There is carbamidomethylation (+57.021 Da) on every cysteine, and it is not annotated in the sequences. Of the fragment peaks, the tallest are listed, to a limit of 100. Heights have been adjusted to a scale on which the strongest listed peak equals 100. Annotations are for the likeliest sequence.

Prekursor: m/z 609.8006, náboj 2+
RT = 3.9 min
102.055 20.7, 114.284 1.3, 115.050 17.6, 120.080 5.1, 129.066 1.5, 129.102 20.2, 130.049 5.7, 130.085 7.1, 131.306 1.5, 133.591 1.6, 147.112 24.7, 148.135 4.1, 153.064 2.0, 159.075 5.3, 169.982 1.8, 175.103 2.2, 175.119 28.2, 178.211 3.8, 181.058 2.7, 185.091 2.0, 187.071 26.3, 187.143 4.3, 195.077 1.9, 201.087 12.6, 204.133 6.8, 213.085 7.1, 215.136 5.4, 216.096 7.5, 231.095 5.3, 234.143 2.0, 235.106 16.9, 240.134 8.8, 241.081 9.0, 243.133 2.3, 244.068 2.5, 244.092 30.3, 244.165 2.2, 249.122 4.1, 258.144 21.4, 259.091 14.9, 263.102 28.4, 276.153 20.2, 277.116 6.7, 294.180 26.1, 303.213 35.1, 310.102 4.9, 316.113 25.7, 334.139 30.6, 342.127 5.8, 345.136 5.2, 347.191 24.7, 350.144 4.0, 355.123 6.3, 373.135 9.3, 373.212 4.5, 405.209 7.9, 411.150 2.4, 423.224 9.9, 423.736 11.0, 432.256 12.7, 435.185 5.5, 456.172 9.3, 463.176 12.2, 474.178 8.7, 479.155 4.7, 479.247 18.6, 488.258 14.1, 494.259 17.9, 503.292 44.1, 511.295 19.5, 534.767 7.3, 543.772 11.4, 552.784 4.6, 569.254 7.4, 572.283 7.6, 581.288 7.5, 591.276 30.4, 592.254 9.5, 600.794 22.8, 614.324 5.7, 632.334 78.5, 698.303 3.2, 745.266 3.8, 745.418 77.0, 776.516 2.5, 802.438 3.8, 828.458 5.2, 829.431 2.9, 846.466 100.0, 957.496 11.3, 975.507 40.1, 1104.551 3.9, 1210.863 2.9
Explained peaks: {"175.119": "y1", "303.213": "y2", "432.256": "y3", "503.292": "y4", "632.334": "y5", "745.418": "y6", "373.212": "y6^2", "846.466": "y7", "423.736": "y7^2", "975.507": "y8", "488.258": "y8^2", "1104.551": "y9", "552.784": "y9^2", "581.288": "y10^2", "115.050": "b2", "244.092": "b3", "373.135": "b4", "474.178": "b5", "614.324": "y5-H2O", "828.458": "y7-H2O", "829.431": "y7-NH3", "957.496": "y8-H2O", "543.772": "y9-H2O^2", "572.283": "y10-H2O^2", "355.123": "b4-H2O", "456.172": "b5-H2O", "569.254": "b6-H2O", "698.303": "b7-H2O", "216.096": "a3", "600.794": "prec-H2O^2", "159.075": "GE-CO internal", "187.071": "GE internal", "201.087": "EA internal", "213.085": "ET-H2O internal", "231.095": "ET internal", "240.134": "EK-H2O internal", "241.081": "EE-H2O internal", "243.133": "LE internal", "258.144": "EK internal", "259.091": "EE internal", "316.113": "GEE internal", "102.055": "immonium E"}
First choice: GGEETLEAEKR
Match probability: 0.99
Theoretical neutral mass: 1217.5888 Da | Precursor mass error: -1.8 ppm | Bond coverage: 10 of 10 | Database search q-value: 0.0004

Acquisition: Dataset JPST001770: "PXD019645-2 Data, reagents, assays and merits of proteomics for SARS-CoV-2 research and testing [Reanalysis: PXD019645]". The peptides come from proteins digested with trypsin. Instrument: Orbitrap Fusion Lumos.